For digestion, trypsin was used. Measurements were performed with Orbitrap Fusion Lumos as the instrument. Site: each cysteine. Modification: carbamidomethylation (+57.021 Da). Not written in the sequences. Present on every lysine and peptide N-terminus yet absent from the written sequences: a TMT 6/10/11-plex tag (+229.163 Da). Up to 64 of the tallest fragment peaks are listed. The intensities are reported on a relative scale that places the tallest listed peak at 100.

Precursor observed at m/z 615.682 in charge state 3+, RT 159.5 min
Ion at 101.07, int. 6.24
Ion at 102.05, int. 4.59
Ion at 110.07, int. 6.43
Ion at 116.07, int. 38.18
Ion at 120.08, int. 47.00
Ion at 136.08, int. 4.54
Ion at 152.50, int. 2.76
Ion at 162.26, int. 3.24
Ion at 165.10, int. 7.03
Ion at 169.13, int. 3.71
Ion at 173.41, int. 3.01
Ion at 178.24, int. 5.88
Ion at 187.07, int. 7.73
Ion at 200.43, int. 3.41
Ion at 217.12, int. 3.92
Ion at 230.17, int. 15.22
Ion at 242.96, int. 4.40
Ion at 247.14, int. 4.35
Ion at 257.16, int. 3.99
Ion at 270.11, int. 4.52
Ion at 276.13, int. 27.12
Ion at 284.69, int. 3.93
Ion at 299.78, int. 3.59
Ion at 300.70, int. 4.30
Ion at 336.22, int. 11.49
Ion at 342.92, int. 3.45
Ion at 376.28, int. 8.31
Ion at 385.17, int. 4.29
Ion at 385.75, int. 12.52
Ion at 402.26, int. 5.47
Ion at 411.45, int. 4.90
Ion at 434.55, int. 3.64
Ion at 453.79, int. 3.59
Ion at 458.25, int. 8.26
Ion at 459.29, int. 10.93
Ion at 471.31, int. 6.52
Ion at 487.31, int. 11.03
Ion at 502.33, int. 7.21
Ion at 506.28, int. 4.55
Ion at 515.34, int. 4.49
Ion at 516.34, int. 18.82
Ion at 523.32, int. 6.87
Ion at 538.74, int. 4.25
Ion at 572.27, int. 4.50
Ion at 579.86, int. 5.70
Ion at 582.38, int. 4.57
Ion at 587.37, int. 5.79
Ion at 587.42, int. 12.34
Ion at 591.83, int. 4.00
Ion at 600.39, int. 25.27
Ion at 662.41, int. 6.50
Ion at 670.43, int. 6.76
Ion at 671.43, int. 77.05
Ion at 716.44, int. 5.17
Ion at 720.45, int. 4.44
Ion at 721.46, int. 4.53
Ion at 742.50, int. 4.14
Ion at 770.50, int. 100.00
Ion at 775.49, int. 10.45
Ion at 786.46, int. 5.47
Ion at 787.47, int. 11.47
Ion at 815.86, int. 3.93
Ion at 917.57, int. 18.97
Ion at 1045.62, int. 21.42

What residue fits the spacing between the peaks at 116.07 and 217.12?
The difference is 101.05, which corresponds to threonine (T), residue mass 101.05.

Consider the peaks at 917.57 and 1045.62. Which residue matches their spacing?
Here the gap is 128.05, a match for glutamine (Q) with its residue mass of 128.06.

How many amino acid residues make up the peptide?
Residues: 17.

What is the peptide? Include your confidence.
AVSLAVFQLAGGVGETP, very strong

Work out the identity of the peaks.
101.07 = immonium Q; 102.05 = immonium E; 116.07 = y1; 120.08 = immonium F; 187.07 = int(GE); 217.12 = y2; 230.17 = whole tag; 247.14 = int(VF); 276.13 = int(FQ); 385.17 = y4-H2O; 487.31 = b3; 582.38 = b4-H2O; 600.39 = b4; 671.43 = b5; 742.50 = a6; 770.50 = b6; 917.57 = b7; 1045.62 = b8

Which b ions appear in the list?
b3, b4, b5, b6, b7 and b8.

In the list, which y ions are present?
y1 and y2.

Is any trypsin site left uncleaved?
The peptide contains none.

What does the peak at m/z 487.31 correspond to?
m/z 487.31 is due to b3, that is, the first 3 residues (AVS), charge 1+.